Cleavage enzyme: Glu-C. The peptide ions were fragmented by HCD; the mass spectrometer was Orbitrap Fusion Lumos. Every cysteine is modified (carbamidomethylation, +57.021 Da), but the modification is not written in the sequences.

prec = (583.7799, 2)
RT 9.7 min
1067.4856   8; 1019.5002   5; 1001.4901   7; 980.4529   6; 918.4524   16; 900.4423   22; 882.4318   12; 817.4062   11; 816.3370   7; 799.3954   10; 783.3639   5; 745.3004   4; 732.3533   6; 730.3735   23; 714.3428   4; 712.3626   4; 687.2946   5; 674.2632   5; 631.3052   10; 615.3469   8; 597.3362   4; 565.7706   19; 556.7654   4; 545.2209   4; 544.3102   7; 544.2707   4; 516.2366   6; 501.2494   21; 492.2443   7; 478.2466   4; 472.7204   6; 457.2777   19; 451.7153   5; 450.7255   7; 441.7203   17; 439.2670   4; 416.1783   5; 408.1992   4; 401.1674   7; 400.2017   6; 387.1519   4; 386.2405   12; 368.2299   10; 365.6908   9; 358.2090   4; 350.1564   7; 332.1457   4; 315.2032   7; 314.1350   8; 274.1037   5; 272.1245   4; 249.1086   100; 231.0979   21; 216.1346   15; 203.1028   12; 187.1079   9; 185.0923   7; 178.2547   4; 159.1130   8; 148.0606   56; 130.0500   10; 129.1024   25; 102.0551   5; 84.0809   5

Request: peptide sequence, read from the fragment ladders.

Given a precursor m/z of 583.7799 and a charge of 2+, the neutral mass equals 1165.545 Da.

Start at 19.018 (water plus a proton) and follow the y series from the C-terminus:
y1 148.0606: +129.0428 = E
y2 249.1086: +101.0480 = T
y3 350.1564: +101.0478 = T
y 980.4529: +630.2965 = residues left unassigned
y 1067.4856: +87.0327 = S
Gap from the last y ion to MH+: 99.07 = V

Start at 1.007 (a proton) and follow the b series from the N-terminus:
b2 187.1079: +186.1006 = a gap that could be S + V
b3 315.2032: +128.0953 = K
b4 386.2405: +71.0373 = A
b5 457.2777: +71.0372 = A
b6 544.3102: +87.0325 = S
b7 615.3469: +71.0367 = A
b8 730.3735: +115.0266 = D
b9 817.4062: +87.0327 = S
b10 918.4524: +101.0462 = T
b11 1019.5002: +101.0478 = T
Beyond the last b ion, up to the whole peptide (MH+, less water): 129.04 = E

The matched sequence, VSKAASADSTTE, has a theoretical mass of 1165.546 Da.

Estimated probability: 99%
Interpreted peaks:
imm(K-NH3): 84.0809
imm(E): 102.0551
y1-H2O: 130.0500
y1: 148.0606
a2: 159.1130
internal TT-H2O: 185.0923
b2: 187.1079
internal TT: 203.1028
internal SK: 216.1346
y2-H2O: 231.0979
y2: 249.1086
internal SAD: 274.1037
b3: 315.2032
y3-H2O: 332.1457
y3: 350.1564
internal SKAA: 358.2090
b8 2+: 365.6908
b4-H2O: 368.2299
b4: 386.2405
b9-H2O 2+: 400.2017
b5-H2O: 439.2670
b10-H2O 2+: 450.7255
b5: 457.2777
b11-H2O 2+: 501.2494
b6: 544.3102
b7-H2O: 597.3362
b7: 615.3469
b8-H2O: 712.3626
b8: 730.3735
b9-H2O: 799.3954
b9: 817.4062
b10-H2O: 900.4423
b10: 918.4524
y10: 980.4529
b11-H2O: 1001.4901
b11: 1019.5002
y11: 1067.4856